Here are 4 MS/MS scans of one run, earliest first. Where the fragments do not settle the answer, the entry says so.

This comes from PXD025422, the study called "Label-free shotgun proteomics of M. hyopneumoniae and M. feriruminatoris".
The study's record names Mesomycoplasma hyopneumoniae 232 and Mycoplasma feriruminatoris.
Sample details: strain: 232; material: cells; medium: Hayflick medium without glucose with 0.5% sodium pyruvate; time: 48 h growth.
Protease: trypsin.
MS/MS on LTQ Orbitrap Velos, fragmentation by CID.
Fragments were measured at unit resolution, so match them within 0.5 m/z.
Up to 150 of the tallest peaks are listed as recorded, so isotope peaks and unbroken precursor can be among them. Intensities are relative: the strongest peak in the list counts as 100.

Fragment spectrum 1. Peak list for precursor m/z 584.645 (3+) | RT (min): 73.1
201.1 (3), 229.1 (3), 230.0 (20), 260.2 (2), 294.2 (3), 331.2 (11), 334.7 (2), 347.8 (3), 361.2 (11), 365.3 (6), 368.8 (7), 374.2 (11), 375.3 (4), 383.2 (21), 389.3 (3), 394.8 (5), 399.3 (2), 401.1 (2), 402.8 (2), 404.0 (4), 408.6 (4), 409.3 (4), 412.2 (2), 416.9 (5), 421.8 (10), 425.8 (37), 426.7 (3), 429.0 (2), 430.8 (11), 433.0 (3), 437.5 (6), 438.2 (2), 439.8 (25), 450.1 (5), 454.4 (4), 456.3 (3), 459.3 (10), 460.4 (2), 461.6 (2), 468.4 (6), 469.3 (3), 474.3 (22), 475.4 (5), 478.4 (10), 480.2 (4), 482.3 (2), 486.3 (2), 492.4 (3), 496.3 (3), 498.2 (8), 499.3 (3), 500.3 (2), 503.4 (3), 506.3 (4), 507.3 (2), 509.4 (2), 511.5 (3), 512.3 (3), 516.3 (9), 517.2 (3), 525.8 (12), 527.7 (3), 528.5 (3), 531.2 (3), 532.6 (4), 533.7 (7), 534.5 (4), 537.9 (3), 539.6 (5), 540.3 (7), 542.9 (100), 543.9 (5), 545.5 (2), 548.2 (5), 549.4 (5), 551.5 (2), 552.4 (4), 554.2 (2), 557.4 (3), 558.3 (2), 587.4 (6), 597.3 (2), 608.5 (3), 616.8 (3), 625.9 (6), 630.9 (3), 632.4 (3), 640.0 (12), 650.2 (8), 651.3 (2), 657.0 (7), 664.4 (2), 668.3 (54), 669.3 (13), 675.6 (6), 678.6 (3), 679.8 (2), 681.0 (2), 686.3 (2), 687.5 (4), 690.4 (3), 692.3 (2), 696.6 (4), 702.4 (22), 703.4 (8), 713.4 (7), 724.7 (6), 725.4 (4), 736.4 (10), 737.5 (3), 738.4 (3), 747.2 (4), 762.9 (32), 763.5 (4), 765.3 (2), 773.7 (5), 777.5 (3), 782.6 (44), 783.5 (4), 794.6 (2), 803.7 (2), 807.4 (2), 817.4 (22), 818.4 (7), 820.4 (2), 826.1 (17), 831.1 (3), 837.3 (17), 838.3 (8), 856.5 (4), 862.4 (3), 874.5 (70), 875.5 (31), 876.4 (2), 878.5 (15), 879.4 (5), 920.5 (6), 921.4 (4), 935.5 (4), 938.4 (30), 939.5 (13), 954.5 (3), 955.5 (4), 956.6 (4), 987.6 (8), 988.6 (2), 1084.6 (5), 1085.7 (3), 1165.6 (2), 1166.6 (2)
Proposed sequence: TSDVHGAPLGN[+0.9840]DILTLK
Assignment confidence: near certain, 99%
Not ruled out: nothing close
Monoisotopic mass: 1750.9101 Da | Explained intensity: 51% | Precursor neutral mass: 1750.913 Da
Interpreted peaks:
542.9 → y10²⁺
874.5 → y8
668.3 → b7
782.6 → y15²⁺
875.5 → y8 iso1
439.8 → b9²⁺
817.4 → y7
702.4 → y6
474.3 → y4
383.2 → b8²⁺
826.1 → y16²⁺
878.5 → b9
669.3 → b7 iso1
640.0 → b13²⁺
525.8 → b11²⁺
430.8 → b9-H2O²⁺
374.2 → b8-H2O²⁺
361.2 → y3
459.3 → b10-H2O²⁺
987.6 → y9
703.4 → y6 iso1
818.4 → y7 iso1
540.3 → b5
587.4 → y5
475.4 → y4 iso1
879.4 → b9 iso1
1084.6 → y10
935.5 → b10
1085.7 → y10 iso1
765.3 → b8
1165.6 → b12
597.3 → b6
260.2 → y2
988.6 → y9 iso1

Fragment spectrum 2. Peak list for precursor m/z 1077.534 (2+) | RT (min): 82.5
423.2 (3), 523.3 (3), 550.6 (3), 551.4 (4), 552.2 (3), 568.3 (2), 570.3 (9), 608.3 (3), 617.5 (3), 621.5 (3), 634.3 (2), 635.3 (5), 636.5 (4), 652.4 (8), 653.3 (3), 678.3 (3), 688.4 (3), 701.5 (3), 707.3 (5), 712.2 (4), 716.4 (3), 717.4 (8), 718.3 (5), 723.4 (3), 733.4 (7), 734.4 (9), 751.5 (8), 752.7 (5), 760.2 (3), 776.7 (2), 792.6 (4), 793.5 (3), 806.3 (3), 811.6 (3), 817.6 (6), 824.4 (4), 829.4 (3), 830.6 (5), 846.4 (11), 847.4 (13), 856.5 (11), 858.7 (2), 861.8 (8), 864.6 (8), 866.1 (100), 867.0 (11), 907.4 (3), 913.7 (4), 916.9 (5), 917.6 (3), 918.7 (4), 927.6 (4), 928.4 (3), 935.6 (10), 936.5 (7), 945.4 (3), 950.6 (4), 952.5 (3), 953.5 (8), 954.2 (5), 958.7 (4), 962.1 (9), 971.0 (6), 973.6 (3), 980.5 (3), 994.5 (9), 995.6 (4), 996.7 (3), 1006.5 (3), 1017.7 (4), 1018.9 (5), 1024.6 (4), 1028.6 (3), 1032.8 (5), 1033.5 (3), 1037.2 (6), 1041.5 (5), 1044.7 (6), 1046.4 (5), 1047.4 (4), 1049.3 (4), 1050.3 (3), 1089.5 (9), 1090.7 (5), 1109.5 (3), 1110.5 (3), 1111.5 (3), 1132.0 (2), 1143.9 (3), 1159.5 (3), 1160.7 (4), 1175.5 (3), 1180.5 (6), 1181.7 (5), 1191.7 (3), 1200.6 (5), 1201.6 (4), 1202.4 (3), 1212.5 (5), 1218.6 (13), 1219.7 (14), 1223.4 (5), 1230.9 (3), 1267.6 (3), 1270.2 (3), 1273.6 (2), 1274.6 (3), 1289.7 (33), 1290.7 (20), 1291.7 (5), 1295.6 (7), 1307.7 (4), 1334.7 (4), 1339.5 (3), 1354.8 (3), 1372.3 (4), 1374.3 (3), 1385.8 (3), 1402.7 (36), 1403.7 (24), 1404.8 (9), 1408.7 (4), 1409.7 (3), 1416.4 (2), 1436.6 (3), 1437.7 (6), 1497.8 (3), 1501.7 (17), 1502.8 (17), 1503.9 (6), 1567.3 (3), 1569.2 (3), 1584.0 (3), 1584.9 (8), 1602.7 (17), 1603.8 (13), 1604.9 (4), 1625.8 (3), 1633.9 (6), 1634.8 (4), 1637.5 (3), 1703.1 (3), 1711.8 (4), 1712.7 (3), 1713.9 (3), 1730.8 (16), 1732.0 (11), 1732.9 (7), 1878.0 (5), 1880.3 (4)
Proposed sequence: VISNHTVLAENEEFFFEK at M+1
Assignment confidence: near certain, 99%
Not ruled out: nothing close
Monoisotopic mass: 2152.0477 Da | Explained intensity: 50% | Precursor neutral mass: 2153.053 Da (M+1 peak)
Interpreted peaks:
866.1 → b15²⁺
1402.7 → y11
1289.7 → y10 or b12-H2O
1403.7 → y11 iso1
1502.8 → y12 iso1
1602.7 → y13
1501.7 → y12
1730.8 → b15
1218.6 → y9
1603.8 → y13 iso1
847.4 → b8-NH3
1732.0 → b15 iso1
846.4 → y6
935.6 → b9
1089.5 → y8
570.3 → y4
962.1 → y16-H2O²⁺
734.4 → b7-NH3
751.5 → b7
652.4 → b6
864.6 → b8
717.4 → y5
733.4 → b7-H2O
936.5 → b9 iso1
752.7 → b7 iso1
635.3 → b6-NH3
1090.7 → y8 iso1
1878.0 → b16
1307.7 → b12
551.4 → b5
1160.7 → b11-H2O
523.3 → a5
1436.6 → b13
917.6 → b9-H2O
723.4 → a7
653.3 → b6 iso1
423.2 → y3
829.4 → y6-NH3
634.3 → b6-H2O

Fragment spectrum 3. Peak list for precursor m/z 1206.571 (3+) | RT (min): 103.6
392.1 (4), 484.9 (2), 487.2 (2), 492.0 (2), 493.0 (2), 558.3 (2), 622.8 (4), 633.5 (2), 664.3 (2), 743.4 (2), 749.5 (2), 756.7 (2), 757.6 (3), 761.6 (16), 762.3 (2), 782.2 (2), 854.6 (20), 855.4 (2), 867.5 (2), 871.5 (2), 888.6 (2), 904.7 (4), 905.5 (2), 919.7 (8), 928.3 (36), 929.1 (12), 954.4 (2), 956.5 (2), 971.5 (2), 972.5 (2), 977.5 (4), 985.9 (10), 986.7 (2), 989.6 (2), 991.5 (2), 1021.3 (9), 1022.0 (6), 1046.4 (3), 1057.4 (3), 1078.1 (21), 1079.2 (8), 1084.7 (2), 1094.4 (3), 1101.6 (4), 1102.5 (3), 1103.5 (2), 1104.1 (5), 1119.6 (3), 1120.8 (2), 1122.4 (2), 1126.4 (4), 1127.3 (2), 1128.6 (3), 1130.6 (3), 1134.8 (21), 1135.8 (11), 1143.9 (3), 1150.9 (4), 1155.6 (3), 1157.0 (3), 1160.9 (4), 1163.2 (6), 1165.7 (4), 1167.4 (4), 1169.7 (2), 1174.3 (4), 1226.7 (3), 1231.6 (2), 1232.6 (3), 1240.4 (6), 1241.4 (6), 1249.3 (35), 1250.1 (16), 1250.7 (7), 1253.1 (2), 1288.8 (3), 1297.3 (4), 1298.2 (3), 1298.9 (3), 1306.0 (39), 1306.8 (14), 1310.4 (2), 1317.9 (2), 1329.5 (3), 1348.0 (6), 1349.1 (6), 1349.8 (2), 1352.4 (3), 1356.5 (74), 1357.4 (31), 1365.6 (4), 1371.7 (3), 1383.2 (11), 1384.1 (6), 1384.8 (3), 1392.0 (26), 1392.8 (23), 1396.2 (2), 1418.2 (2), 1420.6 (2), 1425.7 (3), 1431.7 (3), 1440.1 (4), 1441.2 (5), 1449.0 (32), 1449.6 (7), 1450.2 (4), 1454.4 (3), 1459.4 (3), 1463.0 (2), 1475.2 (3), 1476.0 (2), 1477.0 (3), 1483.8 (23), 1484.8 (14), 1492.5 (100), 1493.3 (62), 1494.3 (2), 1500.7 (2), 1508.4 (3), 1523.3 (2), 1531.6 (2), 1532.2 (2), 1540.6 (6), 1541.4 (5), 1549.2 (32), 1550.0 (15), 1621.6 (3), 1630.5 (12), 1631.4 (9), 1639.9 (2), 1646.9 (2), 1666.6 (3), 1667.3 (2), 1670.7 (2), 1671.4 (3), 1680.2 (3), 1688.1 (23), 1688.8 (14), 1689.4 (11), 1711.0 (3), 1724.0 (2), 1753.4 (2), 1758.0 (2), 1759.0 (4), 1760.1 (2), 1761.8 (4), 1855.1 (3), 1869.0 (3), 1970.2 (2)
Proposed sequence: LQDYISNATLNDLNADFWYN[+0.9840]NQNERWELR at M+1
Assignment confidence: toss-up, 60%
Not ruled out: LQDYISNATLNDLNADFWYNN[+0.9840]QNERWELR at M+1 (long shot, 15%); LQDYISNATLNDLNADFWYNNQN[+0.9840]ERWELR at M+1 (long shot, 5%)
Precursor neutral mass: 3616.691 Da (M+1 peak)
Interpreted peaks (top candidate):
1492.5 → y24²⁺
1356.5 → y21²⁺
1306.0 → y20²⁺
928.3 → y13²⁺ or y22³⁺
1249.3 → y19²⁺
1449.0 → y23²⁺
1549.2 → y25²⁺
1392.0 → y22²⁺
1483.8 → y24-H2O²⁺
1688.1 → y27²⁺
1134.8 → y17²⁺
1630.5 → y26²⁺
1383.2 → y22-H2O²⁺
985.9 → y14²⁺
1021.3 → y15²⁺
1101.6 → b10-H2O
1761.8 → b16
1130.6 → y8
1119.6 → b10
1120.8 → b10 iso1

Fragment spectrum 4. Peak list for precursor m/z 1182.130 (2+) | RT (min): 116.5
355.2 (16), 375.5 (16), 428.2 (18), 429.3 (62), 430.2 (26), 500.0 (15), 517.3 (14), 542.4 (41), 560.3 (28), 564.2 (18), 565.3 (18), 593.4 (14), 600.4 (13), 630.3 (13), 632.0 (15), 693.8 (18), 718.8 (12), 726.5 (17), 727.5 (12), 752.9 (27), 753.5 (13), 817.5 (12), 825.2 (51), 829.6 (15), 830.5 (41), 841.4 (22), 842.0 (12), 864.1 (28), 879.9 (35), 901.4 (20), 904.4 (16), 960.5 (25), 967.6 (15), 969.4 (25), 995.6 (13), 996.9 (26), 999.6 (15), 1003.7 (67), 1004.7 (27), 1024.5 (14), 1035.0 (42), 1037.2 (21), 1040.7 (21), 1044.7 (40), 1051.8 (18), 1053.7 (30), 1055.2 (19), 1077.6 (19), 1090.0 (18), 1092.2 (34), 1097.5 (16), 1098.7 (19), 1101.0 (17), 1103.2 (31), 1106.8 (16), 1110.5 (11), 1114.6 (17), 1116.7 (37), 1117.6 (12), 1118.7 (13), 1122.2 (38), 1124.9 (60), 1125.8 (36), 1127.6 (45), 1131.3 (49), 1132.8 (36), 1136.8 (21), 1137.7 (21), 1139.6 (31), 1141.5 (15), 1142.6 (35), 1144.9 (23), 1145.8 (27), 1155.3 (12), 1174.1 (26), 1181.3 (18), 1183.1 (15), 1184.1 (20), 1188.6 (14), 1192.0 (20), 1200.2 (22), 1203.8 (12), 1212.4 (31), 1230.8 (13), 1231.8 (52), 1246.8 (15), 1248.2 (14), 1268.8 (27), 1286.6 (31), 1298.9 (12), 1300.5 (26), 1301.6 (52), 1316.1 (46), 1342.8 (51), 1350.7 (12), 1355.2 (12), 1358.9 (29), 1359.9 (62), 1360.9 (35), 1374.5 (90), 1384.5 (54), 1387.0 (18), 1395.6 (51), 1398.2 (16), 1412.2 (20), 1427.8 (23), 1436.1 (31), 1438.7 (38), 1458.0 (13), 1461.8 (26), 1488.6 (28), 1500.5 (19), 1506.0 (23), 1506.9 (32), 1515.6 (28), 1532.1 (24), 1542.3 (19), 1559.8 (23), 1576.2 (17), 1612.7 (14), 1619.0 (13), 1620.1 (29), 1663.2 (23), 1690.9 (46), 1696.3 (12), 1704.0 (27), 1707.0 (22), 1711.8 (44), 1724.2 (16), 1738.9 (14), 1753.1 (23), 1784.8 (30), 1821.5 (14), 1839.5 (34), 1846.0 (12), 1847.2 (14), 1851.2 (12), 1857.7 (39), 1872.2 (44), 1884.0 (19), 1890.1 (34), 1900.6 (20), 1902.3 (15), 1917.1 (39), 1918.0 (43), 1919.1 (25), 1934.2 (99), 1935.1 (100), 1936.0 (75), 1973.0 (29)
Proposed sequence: NPLTGNFLFQN[+0.9840]ISFNLLPGQK
Assignment confidence: likely, 80%
Not ruled out: nothing close
Precursor neutral mass: 2362.245 Da
Interpreted peaks:
1003.7 → y9
429.3 → y4
1359.9 → y12
1231.8 → y11
1342.8 → b12-H2O or y12-NH3
1690.9 → b15-H2O
1918.0 → b17-H2O iso1
542.4 → y5
1917.1 → b17-H2O
1116.7 → y10
1132.8 → b10
1360.9 → y12 iso1
1506.9 → y13
1620.1 → y14
726.5 → b7-H2O
1114.6 → b10-H2O
829.6 → a8
1117.6 → y10 iso1